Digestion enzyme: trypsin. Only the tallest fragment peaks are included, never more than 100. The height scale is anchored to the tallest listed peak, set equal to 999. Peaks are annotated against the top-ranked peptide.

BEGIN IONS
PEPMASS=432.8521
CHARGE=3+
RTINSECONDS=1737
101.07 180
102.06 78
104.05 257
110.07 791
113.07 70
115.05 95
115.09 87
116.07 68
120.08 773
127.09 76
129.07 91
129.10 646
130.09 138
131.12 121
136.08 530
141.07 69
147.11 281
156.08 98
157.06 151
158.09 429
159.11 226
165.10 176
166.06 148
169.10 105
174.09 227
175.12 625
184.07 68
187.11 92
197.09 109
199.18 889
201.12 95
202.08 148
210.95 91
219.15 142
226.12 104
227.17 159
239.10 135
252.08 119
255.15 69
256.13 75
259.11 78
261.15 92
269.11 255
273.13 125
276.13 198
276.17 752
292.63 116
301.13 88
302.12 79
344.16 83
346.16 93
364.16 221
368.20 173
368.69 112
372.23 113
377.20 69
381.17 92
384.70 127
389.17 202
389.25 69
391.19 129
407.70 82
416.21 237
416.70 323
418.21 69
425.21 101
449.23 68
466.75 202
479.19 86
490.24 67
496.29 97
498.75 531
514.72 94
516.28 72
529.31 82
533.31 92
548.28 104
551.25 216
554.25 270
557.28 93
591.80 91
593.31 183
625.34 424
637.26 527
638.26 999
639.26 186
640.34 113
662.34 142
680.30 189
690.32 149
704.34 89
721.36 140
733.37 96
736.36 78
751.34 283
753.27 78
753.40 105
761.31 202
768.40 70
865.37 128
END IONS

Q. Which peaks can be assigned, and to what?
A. y1 at 175.12 | y2 at 276.17 | y3 at 391.19 | y4 at 554.25 | y5++ at 346.16 | y7 at 865.37 | y8++ at 514.72 | y9+++ at 389.17 | b2 at 269.11 | y1-NH3 at 158.09 | y6-NH3 at 761.31 | imm(M) at 104.05 | imm(H) at 110.07 | imm(Y) at 136.08

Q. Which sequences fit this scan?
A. {"MHYSSHYDTR": "99%"}